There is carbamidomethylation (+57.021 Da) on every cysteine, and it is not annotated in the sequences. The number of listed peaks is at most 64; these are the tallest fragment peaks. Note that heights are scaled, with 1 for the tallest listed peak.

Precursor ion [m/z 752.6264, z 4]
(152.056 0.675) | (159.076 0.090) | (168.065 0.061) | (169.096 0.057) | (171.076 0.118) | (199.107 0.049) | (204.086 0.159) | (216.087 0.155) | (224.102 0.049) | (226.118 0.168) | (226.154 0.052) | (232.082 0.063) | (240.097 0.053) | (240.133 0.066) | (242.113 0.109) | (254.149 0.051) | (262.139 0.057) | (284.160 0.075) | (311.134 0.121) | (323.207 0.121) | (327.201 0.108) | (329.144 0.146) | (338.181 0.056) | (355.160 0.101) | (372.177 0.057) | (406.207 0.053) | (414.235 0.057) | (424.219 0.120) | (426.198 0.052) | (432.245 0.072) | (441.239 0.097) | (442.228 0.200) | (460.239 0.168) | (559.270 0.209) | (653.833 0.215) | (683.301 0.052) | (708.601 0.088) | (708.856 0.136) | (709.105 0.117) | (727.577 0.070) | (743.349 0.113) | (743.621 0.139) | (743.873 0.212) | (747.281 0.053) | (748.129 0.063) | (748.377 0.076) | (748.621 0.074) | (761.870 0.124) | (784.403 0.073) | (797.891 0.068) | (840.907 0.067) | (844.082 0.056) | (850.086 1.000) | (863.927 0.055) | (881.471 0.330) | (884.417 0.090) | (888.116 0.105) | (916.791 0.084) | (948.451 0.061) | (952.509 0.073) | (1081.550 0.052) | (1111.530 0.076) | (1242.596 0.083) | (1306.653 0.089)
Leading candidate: ASTSLPTKPTQGASSASEPQEAPPKPAEDK - highly likely, 90%
Modified residues: none | Elemental formula: C127H207N35O49 | Mass error: -0.6 ppm | Bond coverage: 14 of 29
Assignments:
159.076,b2
169.096,int. AP
199.107,int. PT
226.118,int. PQ
226.154,int. KP
242.113,b3-H2O
262.139,y2
323.207,int. PPK
327.201,int. PTK
329.144,b4-H2O
355.160,int. EPQ
426.198,int. PQEA
432.245,a5
441.239,y8++
442.228,b5-H2O
460.239,b5
559.270,y5
653.833,y12++
761.870,y14++
840.907,y16++
850.086,y25+++
881.471,y8
884.417,y17++
916.791,y27+++
948.451,y19++
952.509,y9
1081.550,y10
1111.530,y22++
1306.653,y12

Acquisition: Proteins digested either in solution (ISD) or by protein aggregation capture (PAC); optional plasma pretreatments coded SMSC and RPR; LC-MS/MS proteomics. Cleavage enzyme: trypsin. How were the ions fragmented? By HCD.